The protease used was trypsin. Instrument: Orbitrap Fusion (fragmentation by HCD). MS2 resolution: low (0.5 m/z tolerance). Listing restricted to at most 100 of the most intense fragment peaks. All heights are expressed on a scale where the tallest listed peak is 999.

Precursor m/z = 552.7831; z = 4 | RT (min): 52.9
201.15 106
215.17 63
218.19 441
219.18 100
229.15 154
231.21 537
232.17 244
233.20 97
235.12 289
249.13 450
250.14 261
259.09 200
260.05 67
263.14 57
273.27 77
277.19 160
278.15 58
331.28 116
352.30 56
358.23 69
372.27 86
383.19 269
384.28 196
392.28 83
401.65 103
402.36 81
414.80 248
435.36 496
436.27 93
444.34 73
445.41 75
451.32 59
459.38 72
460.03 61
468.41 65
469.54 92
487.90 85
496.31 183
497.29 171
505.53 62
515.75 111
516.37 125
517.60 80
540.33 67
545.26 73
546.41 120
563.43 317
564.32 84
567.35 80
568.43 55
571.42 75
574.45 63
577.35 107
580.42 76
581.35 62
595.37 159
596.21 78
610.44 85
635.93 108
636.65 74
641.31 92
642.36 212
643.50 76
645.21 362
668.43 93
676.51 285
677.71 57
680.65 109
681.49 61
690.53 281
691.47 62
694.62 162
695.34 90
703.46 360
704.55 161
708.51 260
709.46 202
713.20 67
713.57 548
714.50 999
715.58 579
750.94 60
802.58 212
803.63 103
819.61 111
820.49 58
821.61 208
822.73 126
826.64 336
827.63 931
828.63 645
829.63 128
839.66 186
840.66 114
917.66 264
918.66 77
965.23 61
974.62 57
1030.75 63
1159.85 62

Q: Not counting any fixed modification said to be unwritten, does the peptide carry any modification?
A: No modifications to list.

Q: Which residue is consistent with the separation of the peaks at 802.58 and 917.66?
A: Spacing 115.08 -> aspartate (D), residue mass 115.03.

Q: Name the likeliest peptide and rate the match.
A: HPSADSLLVEEIDVGEDKVR
Confidence: secure

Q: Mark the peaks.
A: 645.21 y11++ | 703.46 y6+ | 235.12 b2+ | 690.53 b7-H2O+ | 917.66 y8+ | 708.51 b7+ | 802.58 y7+ | 821.61 b8+ | 694.62 y12++ | 704.55 y6+ M+1 | 595.37 b6+ | 822.73 b8+ M+1 | 577.35 b6-H2O+ | 803.63 y7+ M+1 | 402.36 y3+ | 596.21 b6+ M+1 | 918.66 y8+ M+1 | 580.42 y10++ | 459.38 y8++ | 1030.75 y9+ | 691.47 b7-H2O+ M+1 | 1159.85 y10+ | 750.94 y13++ | 352.30 y6++

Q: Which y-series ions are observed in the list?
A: y3, y6, y7, y8, y9, y10, y11, y12 and y13.